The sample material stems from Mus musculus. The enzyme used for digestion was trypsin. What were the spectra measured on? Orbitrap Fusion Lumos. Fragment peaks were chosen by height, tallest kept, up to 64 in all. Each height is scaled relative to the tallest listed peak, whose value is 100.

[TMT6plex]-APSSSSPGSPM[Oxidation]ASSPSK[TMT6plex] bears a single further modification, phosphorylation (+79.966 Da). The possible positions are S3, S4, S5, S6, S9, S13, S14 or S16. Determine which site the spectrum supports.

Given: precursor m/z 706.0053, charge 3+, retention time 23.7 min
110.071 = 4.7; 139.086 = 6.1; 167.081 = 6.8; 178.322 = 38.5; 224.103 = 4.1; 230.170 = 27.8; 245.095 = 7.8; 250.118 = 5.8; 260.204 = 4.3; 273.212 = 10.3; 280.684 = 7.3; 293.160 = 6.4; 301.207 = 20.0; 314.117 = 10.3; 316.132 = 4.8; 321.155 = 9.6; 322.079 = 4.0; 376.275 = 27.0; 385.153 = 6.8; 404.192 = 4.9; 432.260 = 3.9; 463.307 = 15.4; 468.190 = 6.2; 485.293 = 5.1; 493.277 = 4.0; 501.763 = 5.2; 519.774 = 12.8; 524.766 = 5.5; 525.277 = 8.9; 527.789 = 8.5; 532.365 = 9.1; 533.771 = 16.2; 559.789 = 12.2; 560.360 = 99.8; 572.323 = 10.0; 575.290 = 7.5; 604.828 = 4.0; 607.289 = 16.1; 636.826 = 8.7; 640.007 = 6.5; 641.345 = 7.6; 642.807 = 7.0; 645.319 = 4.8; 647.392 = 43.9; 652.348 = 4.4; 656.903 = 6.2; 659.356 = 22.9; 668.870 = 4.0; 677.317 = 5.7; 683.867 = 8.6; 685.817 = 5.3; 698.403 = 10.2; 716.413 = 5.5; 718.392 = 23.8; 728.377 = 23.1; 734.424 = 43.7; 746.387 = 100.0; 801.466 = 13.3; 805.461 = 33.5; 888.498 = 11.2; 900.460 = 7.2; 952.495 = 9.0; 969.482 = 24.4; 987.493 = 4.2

Ion evidence (y11 2+ at 685.817, b6 at 746.387 and b8 at 900.460) fits S9, not S6. What is seen for b5 at 659.356, b6 at 746.387 and b8 at 900.460 fits S9 and does not fit S5. Localization to S9 is in line with y5 at 734.424, y6 at 805.461 and y7 at 952.495; localization to S13 is not. Site: S9. Peptide: [TMT6plex]-APSSSSPGS[Phospho]PM[Oxidation]ASSPSK[TMT6plex].

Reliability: 0.99
Peak assignments:
230.17	cleaved tag
245.10	int. PM[Oxidation]
273.21	a1
280.68	y3 2+
301.21	b1
316.13	int. PM[Oxidation]A
322.08	int. PGS[Phospho]
376.28	y1
463.31	y2
485.29	b3
493.28	y8-CH4SO 2+
525.28	y8 2+
559.79	y9-H3PO4 2+
560.36	y3
572.32	b4
636.83	y11-H3PO4 2+
641.35	b5-H2O
647.39	y4
659.36	b5
685.82	y11 2+
716.41	y5-H2O
718.39	a6
728.38	b6-H2O
734.42	y5
746.39	b6
805.46	y6
888.50	y7-CH4SO
900.46	b8
952.50	y7
969.48	b9-H3PO4